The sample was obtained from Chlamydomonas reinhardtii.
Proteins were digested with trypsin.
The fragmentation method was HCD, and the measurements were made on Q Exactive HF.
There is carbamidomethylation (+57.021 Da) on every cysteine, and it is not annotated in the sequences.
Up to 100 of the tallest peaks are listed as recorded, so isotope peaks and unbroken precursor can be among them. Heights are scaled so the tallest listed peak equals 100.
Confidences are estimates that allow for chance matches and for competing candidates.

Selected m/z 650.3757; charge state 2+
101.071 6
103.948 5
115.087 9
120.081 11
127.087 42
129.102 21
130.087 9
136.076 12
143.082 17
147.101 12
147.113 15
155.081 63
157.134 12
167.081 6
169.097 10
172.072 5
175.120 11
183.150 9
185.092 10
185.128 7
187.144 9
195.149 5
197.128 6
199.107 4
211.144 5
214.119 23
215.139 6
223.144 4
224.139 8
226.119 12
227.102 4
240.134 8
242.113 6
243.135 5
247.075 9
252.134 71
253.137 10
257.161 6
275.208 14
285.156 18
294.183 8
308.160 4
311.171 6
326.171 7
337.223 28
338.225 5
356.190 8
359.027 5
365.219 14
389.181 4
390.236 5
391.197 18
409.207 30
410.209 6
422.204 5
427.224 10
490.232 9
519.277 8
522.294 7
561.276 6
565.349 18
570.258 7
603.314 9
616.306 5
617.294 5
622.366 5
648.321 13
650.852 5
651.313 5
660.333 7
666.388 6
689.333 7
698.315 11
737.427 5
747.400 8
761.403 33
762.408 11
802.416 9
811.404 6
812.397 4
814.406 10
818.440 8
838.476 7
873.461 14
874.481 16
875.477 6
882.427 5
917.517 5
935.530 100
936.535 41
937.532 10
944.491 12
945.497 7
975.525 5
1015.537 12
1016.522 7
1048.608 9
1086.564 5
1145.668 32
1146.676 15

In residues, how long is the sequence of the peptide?
13 residues long.

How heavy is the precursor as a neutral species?
The neutral mass is 1298.737 Da, from (m/z − 1.00728) × 2.

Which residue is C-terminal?
Arginine (R).

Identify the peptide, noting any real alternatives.
GPPLPTATPPVPR (confidence 0.99)

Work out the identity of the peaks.
a2: 127.087
b2: 155.081
y1: 175.120
a3: 224.139
b3: 252.134
b3 M+1: 253.137
internal-PPV: 294.183
a4: 337.223
a4 M+1: 338.225
b4: 365.219
y5: 565.349
y6: 666.388
y7: 737.427
y8: 838.476
y9-H2O: 917.517
y9: 935.530
y9 M+1: 936.535
y9 M+2: 937.532
y10: 1048.608
y11: 1145.668
y11 M+1: 1146.676